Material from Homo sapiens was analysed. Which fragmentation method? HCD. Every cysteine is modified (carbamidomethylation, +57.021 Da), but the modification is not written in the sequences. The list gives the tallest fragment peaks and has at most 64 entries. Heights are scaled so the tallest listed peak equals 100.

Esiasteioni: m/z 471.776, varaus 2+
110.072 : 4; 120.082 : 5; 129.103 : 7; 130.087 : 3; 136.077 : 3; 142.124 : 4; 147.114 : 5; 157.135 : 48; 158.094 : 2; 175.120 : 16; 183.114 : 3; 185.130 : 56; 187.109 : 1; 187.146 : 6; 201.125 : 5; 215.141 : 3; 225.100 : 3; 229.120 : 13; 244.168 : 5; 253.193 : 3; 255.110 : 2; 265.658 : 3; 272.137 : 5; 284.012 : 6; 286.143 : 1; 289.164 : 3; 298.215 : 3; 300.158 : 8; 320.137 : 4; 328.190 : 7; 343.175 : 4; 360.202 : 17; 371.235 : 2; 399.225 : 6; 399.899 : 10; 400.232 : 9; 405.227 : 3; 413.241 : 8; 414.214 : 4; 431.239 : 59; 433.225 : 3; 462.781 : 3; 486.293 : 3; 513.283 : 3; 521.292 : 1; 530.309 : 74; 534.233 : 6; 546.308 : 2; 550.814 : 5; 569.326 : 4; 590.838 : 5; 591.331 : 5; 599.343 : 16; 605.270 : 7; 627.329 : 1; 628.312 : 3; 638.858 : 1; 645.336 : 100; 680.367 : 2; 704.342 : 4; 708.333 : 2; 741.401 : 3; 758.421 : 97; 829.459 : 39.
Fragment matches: 175.120 -> y1; 289.164 -> y2; 360.202 -> y3; 431.239 -> y4; 530.309 -> y5; 265.658 -> y5++; 645.336 -> y6; 758.421 -> y7; 829.459 -> y8; 185.130 -> b2; 298.215 -> b3; 413.241 -> b4; 158.094 -> y1-NH3; 272.137 -> y2-NH3; 343.175 -> y3-NH3; 414.214 -> y4-NH3; 513.283 -> y5-NH3; 627.329 -> y6-H2O; 628.312 -> y6-NH3; 741.401 -> y7-NH3; 157.135 -> a2; 201.125 -> int LD-CO; 229.120 -> int LD; 286.143 -> int DVA; 300.158 -> int ALD; 328.190 -> int LDV; 399.225 -> int ALDV
Candidate: LALDVAANR
Assignment confidence: secure, 99%
Mods: none
Chemical formula: C40H71N13O13
Calculated monoisotopic mass: 941.5294 Da
Bonds covered: 8 of 8
Residues whose order the peaks leave open: none